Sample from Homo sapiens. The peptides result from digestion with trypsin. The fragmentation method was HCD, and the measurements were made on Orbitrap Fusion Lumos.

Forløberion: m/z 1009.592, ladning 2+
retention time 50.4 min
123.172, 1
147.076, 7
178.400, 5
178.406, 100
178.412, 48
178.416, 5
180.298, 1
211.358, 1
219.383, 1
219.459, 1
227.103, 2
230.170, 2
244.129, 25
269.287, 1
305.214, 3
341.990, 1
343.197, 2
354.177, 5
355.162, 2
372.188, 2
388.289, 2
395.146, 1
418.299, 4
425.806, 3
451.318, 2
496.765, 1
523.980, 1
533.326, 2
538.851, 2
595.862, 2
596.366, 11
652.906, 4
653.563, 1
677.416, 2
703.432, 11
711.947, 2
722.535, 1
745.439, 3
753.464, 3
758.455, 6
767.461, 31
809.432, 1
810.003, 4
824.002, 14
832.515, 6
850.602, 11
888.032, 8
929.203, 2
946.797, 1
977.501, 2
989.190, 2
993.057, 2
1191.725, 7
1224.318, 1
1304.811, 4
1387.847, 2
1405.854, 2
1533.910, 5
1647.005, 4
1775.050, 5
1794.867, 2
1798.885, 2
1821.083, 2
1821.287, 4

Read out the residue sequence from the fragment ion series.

The precursor at m/z 1009.592 with charge 2+ has a neutral mass of 2017.169 Da.

Starting from water plus a proton (19.018), the y series reads from the C-terminus:
y1 147.076: +128.058 = Q
y2 244.129: +97.053 = P
y3 372.188: +128.059 = Q
Last y -> MH+ (whole peptide): 1645.99 = a gap of unknown composition

Beginning at a proton (1.007), read the b ions from the N-terminus:
b1 418.299: +417.292 = L/I with the terminal +304.21
b2 850.602: +432.303 = K(+304.21)
b? 1191.725: +341.123 = a gap of unknown composition
b? 1304.811: +113.086 = L/I
b? 1405.854: +101.043 = T
b? 1533.910: +128.056 = Q
b? 1647.005: +113.095 = L/I
b? 1775.050: +128.045 = Q
Interval from the last b ion to the full peptide (MH+ less H2O): 225.12 = tentatively P + Q, order unknown

These singly charged ions give only part of the sequence: (+304.21)-LK(+304.21){341.123}LTQLQPQ. Leu and Ile weigh the same, so both are written L.

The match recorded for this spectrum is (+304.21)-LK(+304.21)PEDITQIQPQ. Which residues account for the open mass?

341.123: PED, 341.122 by calculation
Its calculated mass is 2017.170 Da, and the precursor gives 2017.169.

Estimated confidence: almost certain, 99%
Peak labels:
ion	m/z
y1	147.076
y2-NH3	227.103
y2	244.129
whole tag	305.214
int. ITQ	343.197
y3-H2O	354.177
y3-NH3	355.162
y3	372.188
b1	418.299
b6²⁺	652.906
b7²⁺	703.432
b8-H2O²⁺	758.455
b8²⁺	767.461
b9²⁺	824.002
b2	850.602
b10²⁺	888.032
b5	1191.725
b6	1304.811
b7-H2O	1387.847
b7	1405.854
b8	1533.910
b9	1647.005
b10	1775.050